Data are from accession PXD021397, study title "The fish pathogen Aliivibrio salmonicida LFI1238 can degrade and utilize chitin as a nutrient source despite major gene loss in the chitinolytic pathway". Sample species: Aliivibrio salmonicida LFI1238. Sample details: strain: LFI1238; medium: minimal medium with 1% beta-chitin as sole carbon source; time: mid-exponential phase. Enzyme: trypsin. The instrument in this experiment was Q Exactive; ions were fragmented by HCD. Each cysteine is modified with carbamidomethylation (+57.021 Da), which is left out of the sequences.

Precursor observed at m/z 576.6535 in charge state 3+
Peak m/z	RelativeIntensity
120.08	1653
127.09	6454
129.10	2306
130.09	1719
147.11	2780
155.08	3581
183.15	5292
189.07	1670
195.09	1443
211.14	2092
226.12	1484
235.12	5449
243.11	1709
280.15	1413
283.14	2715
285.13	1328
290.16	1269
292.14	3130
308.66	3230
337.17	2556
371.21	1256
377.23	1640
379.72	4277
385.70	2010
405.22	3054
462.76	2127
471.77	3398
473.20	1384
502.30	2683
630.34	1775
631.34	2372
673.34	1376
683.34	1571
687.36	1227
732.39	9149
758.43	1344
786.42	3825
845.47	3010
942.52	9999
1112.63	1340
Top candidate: GPQVPHGIPLTENQIK
Match probability: 0.99
PTMs: none
Elemental formula: C77H126N22O23
Monoisotopic mass: 1726.9366 Da
Precursor error: +1.2 ppm
Ion assignments: 147.11 = y1, 502.30 = y4, 631.34 = y5, 732.39 = y6, 845.47 = y7, 942.52 = y8, 471.77 = y8^2, 1112.63 = y10, 155.08 = b2, 283.14 = b3, 308.66 = b6^2, 673.34 = b7, 337.17 = b7^2, 786.42 = b8, 129.10 = y1-H2O, 130.09 = y1-NH3, 462.76 = y8-H2O^2, 127.09 = a2, 758.43 = a8, 183.15 = int IP-CO, 195.09 = int HG, 211.14 = int IP, 226.12 = int PQ, 235.12 = int PH, 243.11 = int NQ, 292.14 = int PHG, 405.22 = int PHGI, 473.20 = int TENQ, 683.34 = int PLTENQ